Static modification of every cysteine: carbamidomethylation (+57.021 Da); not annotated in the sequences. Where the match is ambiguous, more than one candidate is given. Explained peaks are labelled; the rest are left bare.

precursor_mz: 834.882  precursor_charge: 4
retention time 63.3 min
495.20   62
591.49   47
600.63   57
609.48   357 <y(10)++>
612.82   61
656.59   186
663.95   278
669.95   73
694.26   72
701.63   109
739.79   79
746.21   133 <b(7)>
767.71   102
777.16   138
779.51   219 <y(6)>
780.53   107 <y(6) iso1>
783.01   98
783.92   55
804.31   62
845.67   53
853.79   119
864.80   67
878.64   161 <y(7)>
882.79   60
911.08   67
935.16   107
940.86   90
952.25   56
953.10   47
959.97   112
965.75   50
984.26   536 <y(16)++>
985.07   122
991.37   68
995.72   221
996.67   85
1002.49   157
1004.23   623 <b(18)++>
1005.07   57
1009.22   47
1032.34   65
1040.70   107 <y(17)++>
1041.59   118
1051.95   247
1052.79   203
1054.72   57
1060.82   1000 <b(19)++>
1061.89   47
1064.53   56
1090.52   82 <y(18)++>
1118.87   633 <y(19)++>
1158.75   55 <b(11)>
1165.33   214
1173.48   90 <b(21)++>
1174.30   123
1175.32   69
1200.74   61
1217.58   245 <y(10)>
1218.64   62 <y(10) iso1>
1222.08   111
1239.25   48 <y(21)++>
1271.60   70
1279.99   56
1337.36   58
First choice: QDSLSSQNQLGVLPLSWDIPELVNM[+15.9949]GQWK + a calcium ion in place of two protons (+37.947 Da) (site open) (prob. 40%)

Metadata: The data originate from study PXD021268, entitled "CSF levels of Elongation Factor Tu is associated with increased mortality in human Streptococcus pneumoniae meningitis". The material is from Homo sapiens. Conditions of this sample: material: cerebrospinal fluid; clinical group: pneumococcal meningitis; time: hospital admission, before antibiotics. Proteins were proteolysed with trypsin. Fragmentation by CID; spectra measured on LTQ Orbitrap. Low-resolution MS/MS; allow 0.5 m/z on fragment masses.